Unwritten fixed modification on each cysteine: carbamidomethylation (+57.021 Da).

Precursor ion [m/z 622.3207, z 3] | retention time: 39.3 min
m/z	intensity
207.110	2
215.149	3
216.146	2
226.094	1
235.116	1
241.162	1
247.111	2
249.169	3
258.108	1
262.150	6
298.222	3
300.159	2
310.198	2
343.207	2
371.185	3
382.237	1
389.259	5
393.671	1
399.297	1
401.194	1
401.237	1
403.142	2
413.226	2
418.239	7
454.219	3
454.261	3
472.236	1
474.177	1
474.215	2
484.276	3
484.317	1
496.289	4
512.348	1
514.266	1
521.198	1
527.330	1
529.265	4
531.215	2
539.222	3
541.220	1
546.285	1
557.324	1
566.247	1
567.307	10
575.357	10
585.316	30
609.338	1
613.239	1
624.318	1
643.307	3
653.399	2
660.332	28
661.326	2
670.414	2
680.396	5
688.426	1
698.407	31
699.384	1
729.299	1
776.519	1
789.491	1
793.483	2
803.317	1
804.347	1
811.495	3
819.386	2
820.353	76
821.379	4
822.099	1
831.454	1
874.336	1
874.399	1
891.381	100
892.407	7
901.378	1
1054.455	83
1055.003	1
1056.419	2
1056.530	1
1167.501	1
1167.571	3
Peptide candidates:
1) LTLADALIYACNQGVDK	firm
Modifications: only the fixed ones
Elemental formula: C81H133N21O27S
Calculated mass: 1863.9400 Da
Matched intensity: 80%
Bond coverage: 9 of 16
Protein match: Cytosol aminopeptidase domain-containing protein (COLO4_18809, A0A1R3J7R5)
Protein positions: 440-456
Species: Corchorus olitorius
Order not fixed by the main ion series: L1-A6, G14-V15, D16-K17
Fragment annotation: 258.108 internal ADA; 262.150 y(2); 300.159 internal LAD; 343.207 y(3)-H2O; 401.194 y(4)-NH3; 403.142 internal CNQ; 418.239 y(4); 474.177 internal ACNQ; 496.289 b(5)-H2O; 529.265 y(5)-NH3; 546.285 y(5); 557.324 a(6); 567.307 b(6)-H2O; 585.316 b(6); 643.307 y(6)-NH3; 660.332 y(6); 661.326 y(6) M+1; 670.414 a(7); 680.396 b(7)-H2O; 698.407 b(7); 793.483 b(8)-H2O; 803.317 y(7)-NH3; 811.495 b(8); 820.353 y(7); 874.399 y(8)-NH3; 891.381 y(8); 1054.455 y(9); 1167.571 y(10)

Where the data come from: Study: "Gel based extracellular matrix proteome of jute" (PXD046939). organism=Corchorus olitorius. Conditions of this sample: strain: O-4; material: seedling. Protease for the digest: trypsin. These spectra were measured on TripleTOF 6600.